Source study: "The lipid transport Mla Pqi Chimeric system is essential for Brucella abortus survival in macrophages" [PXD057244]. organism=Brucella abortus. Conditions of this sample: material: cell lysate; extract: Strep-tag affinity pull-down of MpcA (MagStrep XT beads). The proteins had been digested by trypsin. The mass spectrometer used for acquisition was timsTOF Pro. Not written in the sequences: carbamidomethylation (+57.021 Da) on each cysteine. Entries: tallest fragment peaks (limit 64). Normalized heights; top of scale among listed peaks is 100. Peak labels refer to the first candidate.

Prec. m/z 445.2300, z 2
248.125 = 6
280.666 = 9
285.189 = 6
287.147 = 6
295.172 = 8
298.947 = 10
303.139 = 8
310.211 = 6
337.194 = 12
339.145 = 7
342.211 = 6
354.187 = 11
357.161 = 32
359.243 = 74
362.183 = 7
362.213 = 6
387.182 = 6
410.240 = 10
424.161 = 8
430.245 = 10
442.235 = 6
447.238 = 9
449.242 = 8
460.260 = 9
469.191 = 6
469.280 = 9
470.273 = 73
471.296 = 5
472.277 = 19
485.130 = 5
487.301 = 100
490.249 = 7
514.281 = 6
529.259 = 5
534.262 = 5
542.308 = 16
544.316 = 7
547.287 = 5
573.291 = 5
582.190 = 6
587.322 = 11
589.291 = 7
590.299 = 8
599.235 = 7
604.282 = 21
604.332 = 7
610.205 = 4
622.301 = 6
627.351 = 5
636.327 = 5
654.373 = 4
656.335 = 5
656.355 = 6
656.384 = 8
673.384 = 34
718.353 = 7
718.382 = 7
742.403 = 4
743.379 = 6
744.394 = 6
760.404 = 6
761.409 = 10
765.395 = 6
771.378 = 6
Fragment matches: {"359.243": "y_3", "487.301": "y_4", "673.384": "y_5", "337.194": "y_5++", "760.404": "y_6", "342.211": "y_3-NH3", "470.273": "y_4-NH3", "656.355": "y_5-NH3", "742.403": "y_6-H2O", "743.379": "y_6-NH3"}
Top candidate: ESWQAIR
Est. probability: 95%
Alternative assignments: none in contention
Formula: C39H60N12O12 | Bonds covered: 4 of 6 | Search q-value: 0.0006 | Species: Brucella abortus